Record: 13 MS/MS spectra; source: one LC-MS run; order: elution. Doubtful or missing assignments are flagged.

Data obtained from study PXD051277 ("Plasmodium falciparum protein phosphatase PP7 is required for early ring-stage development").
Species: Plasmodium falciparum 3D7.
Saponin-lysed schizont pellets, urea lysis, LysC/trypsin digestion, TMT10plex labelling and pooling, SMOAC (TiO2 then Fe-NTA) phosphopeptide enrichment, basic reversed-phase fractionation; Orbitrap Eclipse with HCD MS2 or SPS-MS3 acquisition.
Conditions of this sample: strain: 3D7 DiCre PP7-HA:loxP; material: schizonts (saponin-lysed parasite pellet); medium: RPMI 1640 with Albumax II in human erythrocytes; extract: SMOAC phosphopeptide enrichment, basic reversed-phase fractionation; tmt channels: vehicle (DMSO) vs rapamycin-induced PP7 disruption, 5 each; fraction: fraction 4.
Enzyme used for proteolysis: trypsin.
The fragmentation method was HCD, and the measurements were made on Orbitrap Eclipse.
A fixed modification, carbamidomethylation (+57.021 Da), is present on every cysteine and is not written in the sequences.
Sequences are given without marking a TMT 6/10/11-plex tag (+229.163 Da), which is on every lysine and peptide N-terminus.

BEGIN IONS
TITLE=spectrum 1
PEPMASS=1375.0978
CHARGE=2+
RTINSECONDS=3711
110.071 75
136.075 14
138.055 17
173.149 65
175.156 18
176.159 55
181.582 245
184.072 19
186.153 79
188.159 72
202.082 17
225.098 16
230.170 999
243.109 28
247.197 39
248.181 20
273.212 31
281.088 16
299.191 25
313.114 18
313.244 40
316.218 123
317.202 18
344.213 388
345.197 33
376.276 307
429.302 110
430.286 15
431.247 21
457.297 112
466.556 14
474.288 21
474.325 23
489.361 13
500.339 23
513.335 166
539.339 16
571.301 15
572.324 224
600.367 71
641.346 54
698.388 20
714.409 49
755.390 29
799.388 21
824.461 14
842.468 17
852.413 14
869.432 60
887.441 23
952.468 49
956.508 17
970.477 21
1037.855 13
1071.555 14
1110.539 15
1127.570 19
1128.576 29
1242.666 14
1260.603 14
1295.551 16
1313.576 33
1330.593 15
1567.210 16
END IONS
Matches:
- NIDS[Phospho]NNT[Phospho]MNDLGNNQNSHK selected as M+1	99%
Mods: phosphorylation on S4 and phosphorylation on T7; Formula: C98[13C]8H174N32[15N]2O45P2S; Bonds covered: 10 of 18; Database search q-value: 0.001; Protein's organism: Plasmodium falciparum
Assigned peaks:
H immonium: 110.071
NS-H2O internal: 184.072
NS internal: 202.082
SH internal: 225.098
whole tag: 230.170
NQ internal: 243.109
a(1): 316.218
b(1): 344.213
y(1): 376.276
a(2): 429.302
b(2): 457.297
y(2): 513.335
b(3): 572.324
y(3): 600.367
b(4)-H3PO4: 641.346
y(4): 714.409
b(5)-H3PO4: 755.390
y(5)-H2O: 824.461
y(5): 842.468
b(6)-H3PO4: 869.432
y(6): 956.508
y(8)-NH3: 1110.539
y(8): 1127.570
y(8) iso1: 1128.576

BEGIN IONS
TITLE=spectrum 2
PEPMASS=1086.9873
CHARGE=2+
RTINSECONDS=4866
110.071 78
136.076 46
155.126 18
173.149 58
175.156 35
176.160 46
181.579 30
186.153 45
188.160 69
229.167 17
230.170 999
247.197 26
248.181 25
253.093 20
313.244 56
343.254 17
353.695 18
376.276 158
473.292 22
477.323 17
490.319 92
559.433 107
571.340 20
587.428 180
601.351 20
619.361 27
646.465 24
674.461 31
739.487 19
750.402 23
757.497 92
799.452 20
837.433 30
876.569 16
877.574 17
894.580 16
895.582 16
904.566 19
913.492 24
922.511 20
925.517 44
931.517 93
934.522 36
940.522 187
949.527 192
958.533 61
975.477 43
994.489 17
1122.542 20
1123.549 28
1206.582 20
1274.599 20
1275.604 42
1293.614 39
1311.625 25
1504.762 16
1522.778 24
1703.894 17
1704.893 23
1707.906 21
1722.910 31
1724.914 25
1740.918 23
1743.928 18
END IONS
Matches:
- KST[Phospho]FS[Phospho]S[Phospho]SMENK	90%
Mods: phosphorylation on T3, phosphorylation on S5 and phosphorylation on S6; Formula: C75[13C]12H147N17[15N]3O35P3S; Error: +0.7 ppm; Bonds covered: 7 of 10; Protein's organism: Plasmodium falciparum
Assigned peaks:
whole tag: 230.170
y(1): 376.276
y(2)-NH3: 473.292
y(2): 490.319
a(1): 559.433
b(1): 587.428
y(3)-H2O: 601.351
y(3): 619.361
a(2): 646.465
b(2): 674.461
y(4): 750.402
b(3)-H3PO4: 757.497
y(5): 837.433
b(4)-H3PO4: 904.566

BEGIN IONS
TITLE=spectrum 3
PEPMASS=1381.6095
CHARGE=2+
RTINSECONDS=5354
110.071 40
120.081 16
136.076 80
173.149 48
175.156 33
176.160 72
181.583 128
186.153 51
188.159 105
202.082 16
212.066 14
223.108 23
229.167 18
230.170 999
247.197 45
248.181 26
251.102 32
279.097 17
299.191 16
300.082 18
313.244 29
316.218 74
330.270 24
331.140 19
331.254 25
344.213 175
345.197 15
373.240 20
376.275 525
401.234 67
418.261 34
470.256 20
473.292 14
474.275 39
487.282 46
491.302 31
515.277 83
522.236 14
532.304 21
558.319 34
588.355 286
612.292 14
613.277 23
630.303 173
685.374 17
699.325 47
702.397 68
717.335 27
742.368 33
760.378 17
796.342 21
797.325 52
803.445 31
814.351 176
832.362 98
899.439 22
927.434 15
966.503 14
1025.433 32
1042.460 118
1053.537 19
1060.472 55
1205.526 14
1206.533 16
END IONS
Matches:
- NGNDSDIDYGS[Phospho]NFSYTNPDK selected as M+1	70%
- NGNDSDIDY[Phospho]GSNFSYTNPDK selected as M+1	25%
Positional isomers that this scan does not fully resolve.
Protein's organism: Plasmodium falciparum
Assigned peaks (top candidate):
F immonium: 120.081
Y immonium: 136.076
SY-CO internal: 223.108
whole tag: 230.170
SY internal: 251.102
DY internal: 279.097
a(1): 316.218
b(1): 344.213
a(2): 373.240
y(1): 376.275
b(2): 401.234
y(2)-H2O: 473.292
y(2)-NH3: 474.275
a(3): 487.282
y(2): 491.302
b(3): 515.277
y(3): 588.355
b(4)-H2O: 612.292
b(4)-NH3: 613.277
b(4): 630.303
y(4)-NH3: 685.374
b(5)-H2O: 699.325
y(4): 702.397
b(5): 717.335
y(5): 803.445
b(6)-H2O: 814.351
b(6): 832.362
b(7)-H2O: 927.434
y(6): 966.503
b(8)-H2O: 1042.460
y(7): 1053.537
b(8): 1060.472
b(9)-H2O: 1205.526
b(9)-H2O iso1: 1206.533

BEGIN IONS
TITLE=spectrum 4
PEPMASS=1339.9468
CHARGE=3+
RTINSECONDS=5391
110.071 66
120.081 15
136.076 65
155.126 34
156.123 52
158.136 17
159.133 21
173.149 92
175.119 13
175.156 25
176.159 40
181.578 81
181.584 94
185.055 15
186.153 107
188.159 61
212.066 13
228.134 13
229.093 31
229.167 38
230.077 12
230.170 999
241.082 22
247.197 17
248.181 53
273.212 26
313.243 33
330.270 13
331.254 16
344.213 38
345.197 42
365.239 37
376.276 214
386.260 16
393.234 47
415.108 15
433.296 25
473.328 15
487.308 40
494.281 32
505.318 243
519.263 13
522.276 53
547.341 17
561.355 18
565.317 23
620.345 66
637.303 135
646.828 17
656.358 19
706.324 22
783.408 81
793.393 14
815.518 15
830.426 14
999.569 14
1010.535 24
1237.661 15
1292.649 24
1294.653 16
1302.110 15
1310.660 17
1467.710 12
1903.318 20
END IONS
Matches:
- YEDS[Phospho]KNDENYKNS[Phospho]DDDINNIYDEK selected as M+1	55%
- YEDS[Phospho]KNDENY[Phospho]KNSDDDINNIYDEK selected as M+1	30%
- YEDSKNDENY[Phospho]KNS[Phospho]DDDINNIYDEK selected as M+1	10%
Positional isomers that this scan does not fully resolve.
Protein's organism: Plasmodium falciparum
Assigned peaks (top candidate):
Y immonium: 136.076
whole tag: 230.170
a(1): 365.239
y(1): 376.276
b(1): 393.234
y(2)-H2O: 487.308
a(2): 494.281
y(2): 505.318
b(2): 522.276
y(3): 620.345
b(3): 637.303
b(7)-H3PO4²⁺: 646.828
b(4)-H3PO4: 706.324
y(4): 783.408
y(6): 1010.535
y(8): 1237.661
b(7)-H3PO4: 1292.649
y(10): 1467.710

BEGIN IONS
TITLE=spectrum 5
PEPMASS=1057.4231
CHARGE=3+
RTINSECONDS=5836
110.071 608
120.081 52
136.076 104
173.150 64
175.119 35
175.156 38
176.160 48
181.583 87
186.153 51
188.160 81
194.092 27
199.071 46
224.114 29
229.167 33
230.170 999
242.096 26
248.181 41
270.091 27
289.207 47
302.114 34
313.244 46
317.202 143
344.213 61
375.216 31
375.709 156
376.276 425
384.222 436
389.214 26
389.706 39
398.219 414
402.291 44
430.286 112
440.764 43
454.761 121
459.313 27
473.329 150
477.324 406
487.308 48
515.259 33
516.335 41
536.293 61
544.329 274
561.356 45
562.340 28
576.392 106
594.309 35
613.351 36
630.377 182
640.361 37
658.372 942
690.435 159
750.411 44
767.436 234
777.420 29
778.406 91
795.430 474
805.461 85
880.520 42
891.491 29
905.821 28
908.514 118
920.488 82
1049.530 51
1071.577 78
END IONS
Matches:
- SLNNHIYCS[Phospho]MS[Phospho]ES[Phospho]EEDDNVTK	95%
Mods: phosphorylation on S9, phosphorylation on S11 and phosphorylation on S13; Formula: C115[13C]8H197N30[15N]2O55P3S2; Error: +0.3 ppm; Bonds covered: 14 of 20; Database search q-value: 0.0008; Protein's organism: Plasmodium falciparum
Assigned peaks:
H immonium: 110.071
Y immonium: 136.076
whole tag: 230.170
a(1): 289.207
b(1): 317.202
y(1): 376.276
b(5)-H2O²⁺: 389.214
b(5)-NH3²⁺: 389.706
b(5)²⁺: 398.219
a(2): 402.291
b(2): 430.286
b(6)²⁺: 454.761
y(2)-H2O: 459.313
y(2): 477.324
a(3): 516.335
b(7)²⁺: 536.293
b(3): 544.329
y(3): 576.392
a(4): 630.377
b(4)-H2O: 640.361
b(4): 658.372
y(4): 690.435
a(5): 767.436
b(5)-H2O: 777.420
b(5)-NH3: 778.406
b(5): 795.430
y(5): 805.461
a(6): 880.520
b(6)-NH3: 891.491
b(6): 908.514
y(6): 920.488
y(7): 1049.530
b(7): 1071.577

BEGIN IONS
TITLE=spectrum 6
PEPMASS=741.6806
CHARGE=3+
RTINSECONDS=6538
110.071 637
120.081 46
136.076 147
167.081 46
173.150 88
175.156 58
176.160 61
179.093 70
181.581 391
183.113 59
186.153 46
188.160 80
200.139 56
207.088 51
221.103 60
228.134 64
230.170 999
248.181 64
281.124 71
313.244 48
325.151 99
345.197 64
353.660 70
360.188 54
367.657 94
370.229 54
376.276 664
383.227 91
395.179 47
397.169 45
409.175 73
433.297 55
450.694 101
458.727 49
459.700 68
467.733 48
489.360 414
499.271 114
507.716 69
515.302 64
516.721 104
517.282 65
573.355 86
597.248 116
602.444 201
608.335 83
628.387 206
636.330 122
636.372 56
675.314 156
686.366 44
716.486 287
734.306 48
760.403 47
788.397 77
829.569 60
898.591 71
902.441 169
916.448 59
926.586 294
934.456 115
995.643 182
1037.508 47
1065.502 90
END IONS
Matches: none found

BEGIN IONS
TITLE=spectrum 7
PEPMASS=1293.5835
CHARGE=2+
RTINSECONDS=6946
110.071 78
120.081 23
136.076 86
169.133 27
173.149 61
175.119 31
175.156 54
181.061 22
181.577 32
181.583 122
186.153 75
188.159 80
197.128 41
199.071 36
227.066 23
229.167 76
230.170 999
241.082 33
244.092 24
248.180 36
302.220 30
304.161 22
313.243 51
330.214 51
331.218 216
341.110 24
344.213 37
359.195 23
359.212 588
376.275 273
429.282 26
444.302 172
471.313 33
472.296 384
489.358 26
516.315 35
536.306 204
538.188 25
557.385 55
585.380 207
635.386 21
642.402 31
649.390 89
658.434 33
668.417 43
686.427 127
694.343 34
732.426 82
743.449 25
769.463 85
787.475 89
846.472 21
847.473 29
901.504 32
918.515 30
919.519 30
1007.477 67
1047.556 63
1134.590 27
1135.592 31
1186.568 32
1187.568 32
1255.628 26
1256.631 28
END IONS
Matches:
- EIITTMESPS[Phospho]ENNT[Phospho]ICK selected as M+1	50%
- EIITTMESPS[Phospho]EN[Deamidated]NT[Phospho]ICK	25%
- EIITTMES[Phospho]PSENNT[Phospho]ICK selected as M+1	20%
Protein's organism: Plasmodium falciparum
Assigned peaks (top candidate):
whole tag: 230.170
EN internal: 244.092
a(1): 331.218
b(1): 359.212
y(1): 376.275
a(2): 444.302
b(2): 472.296
y(2): 536.306
a(3): 557.385
b(3): 585.380
y(3): 649.390
a(4): 658.434
b(4)-H2O: 668.417
b(4): 686.427
y(4)-H3PO4: 732.426
b(5)-H2O: 769.463
b(5): 787.475
y(5)-H3PO4: 846.472
y(5)-H3PO4 iso1: 847.473
b(6): 918.515
b(6) iso1: 919.519
b(7): 1047.556
b(8): 1134.590
b(8) iso1: 1135.592

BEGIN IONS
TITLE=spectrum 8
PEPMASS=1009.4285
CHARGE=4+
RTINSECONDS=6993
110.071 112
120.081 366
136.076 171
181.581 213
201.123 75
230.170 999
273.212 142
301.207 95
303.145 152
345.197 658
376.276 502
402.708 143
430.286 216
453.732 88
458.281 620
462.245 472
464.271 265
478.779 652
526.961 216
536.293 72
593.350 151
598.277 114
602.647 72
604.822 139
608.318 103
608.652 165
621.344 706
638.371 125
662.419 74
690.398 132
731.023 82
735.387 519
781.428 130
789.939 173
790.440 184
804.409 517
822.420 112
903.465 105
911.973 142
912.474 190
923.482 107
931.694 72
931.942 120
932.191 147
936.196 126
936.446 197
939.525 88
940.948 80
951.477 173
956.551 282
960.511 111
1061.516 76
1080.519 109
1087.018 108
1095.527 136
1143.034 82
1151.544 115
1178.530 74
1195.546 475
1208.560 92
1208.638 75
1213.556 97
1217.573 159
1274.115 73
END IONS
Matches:
- DLYNS[Phospho]FEDLNES[Phospho]S[Phospho]NDEDTLRHDNYFRK	85%
Mods: phosphorylation on S5, phosphorylation on S12 and phosphorylation on S13; Formula: C158[13C]8H249N42[15N]2O67P3; Error: -0.1 ppm; Bonds covered: 10 of 26; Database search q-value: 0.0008; Protein's organism: Plasmodium falciparum
Assigned peaks:
H immonium: 110.071
F immonium: 120.081
Y immonium: 136.076
whole tag: 230.170
b(1): 345.197
y(1): 376.276
a(2): 430.286
b(2): 458.281
y(5)²⁺: 478.779
y(10)³⁺: 526.961
y(6)²⁺: 536.293
a(3): 593.350
y(7)²⁺: 604.822
y(12)³⁺: 608.318
y(12)³⁺ iso1: 608.652
b(3): 621.344
y(3)-NH3: 662.419
b(4): 735.387
y(10)-NH3²⁺: 781.428
y(10)²⁺: 789.939
y(10)²⁺ iso1: 790.440
b(5)-H3PO4: 804.409
y(12)-NH3²⁺: 903.465
y(12)²⁺: 911.973
y(12)²⁺ iso1: 912.474
y(5)-NH3: 939.525
b(6)-H3PO4: 951.477
y(5): 956.551
b(7)-H3PO4: 1080.519
b(8)-H3PO4: 1195.546
y(7): 1208.638

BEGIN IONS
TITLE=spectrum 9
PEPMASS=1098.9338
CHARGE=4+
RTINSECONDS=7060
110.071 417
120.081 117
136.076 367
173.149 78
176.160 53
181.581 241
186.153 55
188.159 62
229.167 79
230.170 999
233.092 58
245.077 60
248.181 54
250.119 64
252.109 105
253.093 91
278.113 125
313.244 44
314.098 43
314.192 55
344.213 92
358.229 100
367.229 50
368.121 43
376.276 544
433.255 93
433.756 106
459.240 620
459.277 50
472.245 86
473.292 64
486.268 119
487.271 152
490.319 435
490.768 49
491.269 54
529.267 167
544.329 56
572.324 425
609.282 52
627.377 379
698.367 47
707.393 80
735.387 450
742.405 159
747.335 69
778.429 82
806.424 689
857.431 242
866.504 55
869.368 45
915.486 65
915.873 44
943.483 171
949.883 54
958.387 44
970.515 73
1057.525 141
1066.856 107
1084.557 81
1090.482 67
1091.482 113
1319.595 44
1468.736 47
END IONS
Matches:
- NDIYAHNCS[Phospho]NS[Phospho]DEDS[Phospho]IYNYFSDNTNIDDHNK	5%
- NDIYAHNCSNS[Phospho]DEDS[Phospho]IYNYFS[Phospho]DNTNIDDHNK	5%
- NDIYAHNCS[Phospho]NSDEDS[Phospho]IYNYFS[Phospho]DNTNIDDHNK	5%
- NDIYAHNCS[Phospho]NS[Phospho]DEDSIYNYFS[Phospho]DNTNIDDHNK	5%
Positional isomers that this scan does not fully resolve.
Assigned peaks (top candidate):
H immonium: 110.071
F immonium: 120.081
Y immonium: 136.076
whole tag: 230.170
DE internal: 245.077
YN-CO internal: 250.119
HN internal: 252.109
DH internal: 253.093
YN internal: 278.113
y(3)²⁺: 314.192
b(1): 344.213
DDH internal: 368.121
y(1): 376.276
b(2): 459.240
b(6)²⁺: 472.245
y(2)-NH3: 473.292
y(2): 490.319
b(7)²⁺: 529.267
a(3): 544.329
b(3): 572.324
b(8)²⁺: 609.282
y(3): 627.377
a(4): 707.393
b(4): 735.387
y(4): 742.405
a(5): 778.429
b(5): 806.424
y(5): 857.431
a(6): 915.486
b(6): 943.483
y(6): 970.515
b(7): 1057.525
y(7): 1084.557

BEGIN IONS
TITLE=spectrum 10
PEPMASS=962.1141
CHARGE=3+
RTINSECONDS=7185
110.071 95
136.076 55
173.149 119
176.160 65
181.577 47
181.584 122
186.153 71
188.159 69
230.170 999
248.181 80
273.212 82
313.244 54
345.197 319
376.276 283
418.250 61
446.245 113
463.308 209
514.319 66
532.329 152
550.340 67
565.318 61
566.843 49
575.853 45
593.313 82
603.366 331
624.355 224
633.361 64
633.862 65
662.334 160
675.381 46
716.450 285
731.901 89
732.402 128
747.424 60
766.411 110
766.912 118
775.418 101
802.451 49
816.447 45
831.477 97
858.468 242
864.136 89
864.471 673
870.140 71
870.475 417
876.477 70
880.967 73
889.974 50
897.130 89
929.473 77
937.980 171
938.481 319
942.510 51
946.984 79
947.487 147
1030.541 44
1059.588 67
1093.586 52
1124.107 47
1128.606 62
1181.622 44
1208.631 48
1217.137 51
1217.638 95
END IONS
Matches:
- DTFS[Phospho]LKDTNS[Phospho]VEDIAS[Phospho]SK	85%
- DTFS[Phospho]LKDT[Phospho]NSVEDIAS[Phospho]SK	5%
Positional isomers that this scan does not fully resolve.
Mods: phosphorylation on S4, phosphorylation on S10 and phosphorylation on S16; Formula: C106[13C]12H196N24[15N]3O49P3; Error: +0.1 ppm; Bonds covered: 5 of 17; Protein's organism: Plasmodium falciparum
Assigned peaks (top candidate):
whole tag: 230.170
b(1): 345.197
y(1): 376.276
a(2): 418.250
b(2): 446.245
y(2): 463.308
y(3)-H3PO4: 532.329
a(3): 565.318
b(6)-H3PO4²⁺: 566.843
b(3): 593.313
y(4)-H3PO4: 603.366
b(7)-H3PO4²⁺: 624.355
b(4)-H3PO4: 662.334
y(5)-H3PO4: 716.450
b(9)-H3PO4²⁺: 731.901
b(9)-H3PO4²⁺ iso1: 732.402
b(5)-H3PO4: 775.418
y(6)-H3PO4: 831.477
y(8)-H3PO4: 1059.588

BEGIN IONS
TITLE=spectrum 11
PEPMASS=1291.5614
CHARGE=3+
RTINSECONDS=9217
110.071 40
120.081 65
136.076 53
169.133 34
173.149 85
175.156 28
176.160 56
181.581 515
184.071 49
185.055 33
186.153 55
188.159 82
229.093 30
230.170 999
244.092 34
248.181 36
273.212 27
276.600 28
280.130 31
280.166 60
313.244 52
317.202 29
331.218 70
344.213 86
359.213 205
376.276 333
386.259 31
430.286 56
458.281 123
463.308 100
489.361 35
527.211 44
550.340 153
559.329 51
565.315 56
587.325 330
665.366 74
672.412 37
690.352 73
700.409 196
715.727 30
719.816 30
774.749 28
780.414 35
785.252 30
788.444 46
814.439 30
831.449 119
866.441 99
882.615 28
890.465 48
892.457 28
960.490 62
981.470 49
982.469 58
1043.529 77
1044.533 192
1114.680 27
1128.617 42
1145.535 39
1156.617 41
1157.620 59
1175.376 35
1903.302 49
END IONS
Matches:
- EVELMET[Phospho]IENLSDDIGSNNFS[Phospho]YDSNDSSK selected as M+2	20%
- EVELMET[Phospho]IENLSDDIGS[Phospho]NNFSYDSNDSSK selected as M+2	20%
- EVELMET[Phospho]IENLS[Phospho]DDIGSNNFSYDSNDSSK selected as M+2	15%
- EVELMET[Phospho]IENLSDDIGSNNFSY[Phospho]DSNDSSK selected as M+2	10%
Positional isomers that this scan does not fully resolve.
Assigned peaks (top candidate):
F immonium: 120.081
Y immonium: 136.076
whole tag: 230.170
a(1): 331.218
b(1): 359.213
y(1): 376.276
a(2): 430.286
b(2): 458.281
y(2): 463.308
y(3): 550.340
a(3): 559.329
b(3): 587.325
y(4): 665.366
a(4): 672.412
b(4): 700.409
b(5): 831.449
y(6): 866.441
b(6): 960.490
y(7): 981.470
y(7) iso1: 982.469
b(7)-H3PO4: 1043.529
b(7)-H3PO4 iso1: 1044.533
b(8)-H3PO4: 1156.617
b(8)-H3PO4 iso1: 1157.620

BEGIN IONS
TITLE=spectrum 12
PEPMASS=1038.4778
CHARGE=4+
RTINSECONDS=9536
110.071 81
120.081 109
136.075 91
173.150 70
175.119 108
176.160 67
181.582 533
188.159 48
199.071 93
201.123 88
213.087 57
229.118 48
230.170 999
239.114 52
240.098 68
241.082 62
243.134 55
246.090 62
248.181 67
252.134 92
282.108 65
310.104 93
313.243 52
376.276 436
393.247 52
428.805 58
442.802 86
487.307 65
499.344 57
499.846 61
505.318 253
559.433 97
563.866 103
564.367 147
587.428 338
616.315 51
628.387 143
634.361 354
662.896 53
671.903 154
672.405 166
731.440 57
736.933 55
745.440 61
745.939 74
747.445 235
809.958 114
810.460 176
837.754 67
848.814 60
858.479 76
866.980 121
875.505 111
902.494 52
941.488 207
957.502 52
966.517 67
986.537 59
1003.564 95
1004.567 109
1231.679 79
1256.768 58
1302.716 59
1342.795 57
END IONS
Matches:
- KPLSIEESFENS[Phospho]EES[Phospho]EES[Phospho]VADIQQLEEK	85%
Mods: phosphorylation on S12, phosphorylation on S15 and phosphorylation on S18; Formula: C160[13C]12H278N36[15N]3O72P3; Error: +0.1 ppm; Bonds covered: 17 of 27; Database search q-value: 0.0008; Protein's organism: Plasmodium falciparum
Assigned peaks:
F immonium: 120.081
LS internal: 201.123
DI internal: 229.118
whole tag: 230.170
IE internal: 243.134
y(1): 376.276
b(4)²⁺: 442.802
y(2)-H2O: 487.307
b(5)²⁺: 499.344
b(5)²⁺ iso1: 499.846
y(2): 505.318
a(1): 559.433
b(6)²⁺: 563.866
b(1): 587.428
b(7)²⁺: 628.387
y(3): 634.361
b(8)-H2O²⁺: 662.896
b(8)²⁺: 671.903
b(8)²⁺ iso1: 672.405
b(9)²⁺: 745.440
b(9)²⁺ iso1: 745.939
y(4): 747.445
b(10)²⁺: 809.958
b(10)²⁺ iso1: 810.460
y(5)-NH3: 858.479
b(11)²⁺: 866.980
y(5): 875.505
y(6)-NH3: 986.537
y(6): 1003.564
y(6) iso1: 1004.567
y(8): 1231.679
y(9): 1302.716
b(8): 1342.795

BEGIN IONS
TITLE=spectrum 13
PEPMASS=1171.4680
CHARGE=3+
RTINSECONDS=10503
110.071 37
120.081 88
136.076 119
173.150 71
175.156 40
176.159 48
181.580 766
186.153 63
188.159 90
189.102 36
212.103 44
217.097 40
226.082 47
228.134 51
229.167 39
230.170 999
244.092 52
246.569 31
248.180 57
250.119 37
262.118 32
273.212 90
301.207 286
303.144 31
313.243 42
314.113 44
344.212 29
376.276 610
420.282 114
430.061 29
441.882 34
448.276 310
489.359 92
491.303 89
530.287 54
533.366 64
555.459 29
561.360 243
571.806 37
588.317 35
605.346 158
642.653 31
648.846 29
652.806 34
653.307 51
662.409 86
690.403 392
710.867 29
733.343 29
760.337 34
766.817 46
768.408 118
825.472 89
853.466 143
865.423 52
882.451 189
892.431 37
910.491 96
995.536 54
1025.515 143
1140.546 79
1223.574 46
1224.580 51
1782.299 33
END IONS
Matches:
- AFLEYGDDT[Phospho]ES[Phospho]DNS[Phospho]FNENINYNDK	90%
Mods: phosphorylation on T9, phosphorylation on S11 and phosphorylation on S14; Formula: C136[13C]8H211N32[15N]2O62P3; Error: -0.1 ppm; Bonds covered: 14 of 23; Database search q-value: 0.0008; Protein's organism: Plasmodium falciparum
Assigned peaks:
F immonium: 120.081
Y immonium: 136.076
NE-H2O internal: 226.082
NI internal: 228.134
whole tag: 230.170
NE internal: 244.092
FN internal: 262.118
a(1): 273.212
b(1): 301.207
y(1): 376.276
a(2): 420.282
b(2): 448.276
y(2): 491.303
a(3): 533.366
b(3): 561.360
y(3)-NH3: 588.317
y(3): 605.346
a(4): 662.409
b(4): 690.403
y(4): 768.408
a(5): 825.472
b(5): 853.466
y(5)-NH3: 865.423
y(5): 882.451
b(6): 910.491
y(6): 995.536
b(7): 1025.515
b(8): 1140.546
b(9)-H3PO4: 1223.574
b(9)-H3PO4 iso1: 1224.580